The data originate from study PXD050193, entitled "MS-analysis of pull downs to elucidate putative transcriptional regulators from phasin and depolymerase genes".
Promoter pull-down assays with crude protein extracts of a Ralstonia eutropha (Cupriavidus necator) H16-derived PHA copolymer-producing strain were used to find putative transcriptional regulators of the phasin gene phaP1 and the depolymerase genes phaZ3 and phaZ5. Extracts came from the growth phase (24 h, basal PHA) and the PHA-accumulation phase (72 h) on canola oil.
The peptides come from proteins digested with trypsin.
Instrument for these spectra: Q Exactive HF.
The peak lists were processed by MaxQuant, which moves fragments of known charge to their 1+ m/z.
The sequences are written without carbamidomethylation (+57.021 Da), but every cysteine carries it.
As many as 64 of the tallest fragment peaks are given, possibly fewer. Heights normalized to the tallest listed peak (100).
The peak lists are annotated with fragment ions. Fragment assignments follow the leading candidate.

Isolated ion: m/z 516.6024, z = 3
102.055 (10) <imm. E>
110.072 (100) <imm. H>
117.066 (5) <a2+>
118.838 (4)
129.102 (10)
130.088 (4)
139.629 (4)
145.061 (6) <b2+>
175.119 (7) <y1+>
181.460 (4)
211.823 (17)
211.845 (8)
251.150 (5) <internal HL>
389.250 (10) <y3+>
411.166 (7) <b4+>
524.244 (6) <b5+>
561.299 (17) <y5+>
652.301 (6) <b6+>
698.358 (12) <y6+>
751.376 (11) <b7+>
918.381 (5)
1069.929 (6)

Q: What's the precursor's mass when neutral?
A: The m/z less the proton mass (1.00728), all multiplied by 3, is 1546.785 Da.

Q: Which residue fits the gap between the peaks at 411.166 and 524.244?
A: Observed 113.078, residue mass 113.084, matched to leucine or isoleucine (L/I).

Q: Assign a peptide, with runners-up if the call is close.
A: SGEHLQVVHGDITR
Probability correct: 99%
Runners-up: -